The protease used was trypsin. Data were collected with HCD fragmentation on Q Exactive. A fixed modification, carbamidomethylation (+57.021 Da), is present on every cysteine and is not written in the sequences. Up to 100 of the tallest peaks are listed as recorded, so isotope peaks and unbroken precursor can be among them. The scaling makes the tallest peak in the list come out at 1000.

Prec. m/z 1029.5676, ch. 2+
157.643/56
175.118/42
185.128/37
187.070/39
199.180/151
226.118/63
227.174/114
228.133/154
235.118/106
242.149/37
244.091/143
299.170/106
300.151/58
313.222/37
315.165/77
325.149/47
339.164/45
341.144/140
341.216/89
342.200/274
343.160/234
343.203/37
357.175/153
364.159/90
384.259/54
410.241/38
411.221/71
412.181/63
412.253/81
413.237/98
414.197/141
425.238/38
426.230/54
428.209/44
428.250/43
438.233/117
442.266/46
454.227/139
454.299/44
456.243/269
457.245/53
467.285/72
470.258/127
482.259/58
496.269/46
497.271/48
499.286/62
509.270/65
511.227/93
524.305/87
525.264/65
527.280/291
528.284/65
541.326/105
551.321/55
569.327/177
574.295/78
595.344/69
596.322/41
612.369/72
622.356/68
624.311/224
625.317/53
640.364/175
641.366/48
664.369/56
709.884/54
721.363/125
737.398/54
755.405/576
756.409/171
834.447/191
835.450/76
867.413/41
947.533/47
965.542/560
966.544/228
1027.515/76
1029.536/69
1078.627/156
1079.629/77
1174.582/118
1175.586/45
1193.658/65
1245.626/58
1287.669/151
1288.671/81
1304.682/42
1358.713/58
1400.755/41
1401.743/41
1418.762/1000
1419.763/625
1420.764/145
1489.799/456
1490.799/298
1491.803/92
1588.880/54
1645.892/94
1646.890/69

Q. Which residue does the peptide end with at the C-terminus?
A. L/I (leucine or isoleucine).

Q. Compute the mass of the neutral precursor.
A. It comes to 2057.121 Da, via (m/z − 1.00728) × 2.

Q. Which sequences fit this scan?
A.
  LLDAGVAPQDIPLPHEFIL: 99%

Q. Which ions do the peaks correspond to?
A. 755.405 [y(6)], 965.542 [y(8)], 1078.627 [y(9)], 1193.658 [y(10)], 1418.762 [y(12)], 709.884 [y(12)++], 1489.799 [y(13)], 1588.880 [y(14)], 1645.892 [y(15)], 227.174 [b(2)], 342.200 [b(3)], 413.237 [b(4)], 470.258 [b(5)], 569.327 [b(6)], 640.364 [b(7)], 737.398 [y(6)-H2O], 947.533 [y(8)-H2O], 1304.682 [y(11)-NH3], 1401.743 [y(12)-NH3], 551.321 [b(6)-H2O], 622.356 [b(7)-H2O], 199.180 [a(2)], 442.266 [a(5)], 612.369 [a(7)], 187.070 [DA internal], 226.118 [PQ internal], 228.133 [AGV internal], 235.118 [PH internal], 244.091 [QD internal], 299.170 [AGVA internal], 300.151 [LDA internal], 341.144 [PQD internal], 343.160 [DAGV internal], 357.175 [QDI internal], 364.159 [PHE internal], 412.181 [APQD internal], 454.227 [PQDI internal], 511.227 [PHEF internal], 574.295 [PLPHE internal], 624.311 [PHEFI internal], 664.369 [PQDIPL internal], 721.363 [PLPHEF internal], 343.203 [b(3) isotope], 625.317 [PHEFI internal isotope], 641.366 [b(7) isotope], 756.409 [y(6) isotope], 966.544 [y(8) isotope], 1079.629 [y(9) isotope], 1419.763 [y(12) isotope], 1420.764 [y(12) 2nd isotope], 1490.799 [y(13) isotope], 1491.803 [y(13) 2nd isotope], 1646.890 [y(15) isotope]

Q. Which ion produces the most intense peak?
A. For m/z 1418.762, the assignment is y(12): the last 12 residues (PQDIPLPHEFIL), charge 1+.

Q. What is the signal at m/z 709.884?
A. At m/z 709.884: y(12)++, corresponding to the last 12 residues (PQDIPLPHEFIL), charge 2+.

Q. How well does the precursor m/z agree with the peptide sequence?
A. The calculated m/z comes out at 1029.5671, for an error of +0.4 ppm.

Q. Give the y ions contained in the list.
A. y6, y8, y9, y10, y12, y13, y14 and y15.